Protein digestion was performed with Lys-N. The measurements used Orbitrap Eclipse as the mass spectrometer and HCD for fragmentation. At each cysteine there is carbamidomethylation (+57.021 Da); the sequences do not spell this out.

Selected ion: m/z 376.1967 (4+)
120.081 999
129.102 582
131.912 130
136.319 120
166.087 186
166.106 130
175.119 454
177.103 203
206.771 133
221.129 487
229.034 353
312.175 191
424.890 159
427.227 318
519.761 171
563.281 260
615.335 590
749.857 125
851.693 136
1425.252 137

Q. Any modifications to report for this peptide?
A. No reportable modification.

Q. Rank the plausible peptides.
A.
1. KTFSGQTHGFVHR (prob. 0.99)

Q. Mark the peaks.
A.
175.119: y1 +R
312.175: y2 +H
615.335: y5 +GFV
427.227: y7(2+) +TH
519.761: y9(2+) +GQ
563.281: y10(2+) +S
120.081: F immonium

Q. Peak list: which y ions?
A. y1, y2, y5, y7, y9 and y10.

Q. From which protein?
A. Carboxymethylenebutenolidase homolog (CMBL, Q96DG6), residues 205 to 217.

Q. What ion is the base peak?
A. The annotation at m/z 120.081 is F immonium, which stands for the immonium ion of phenylalanine.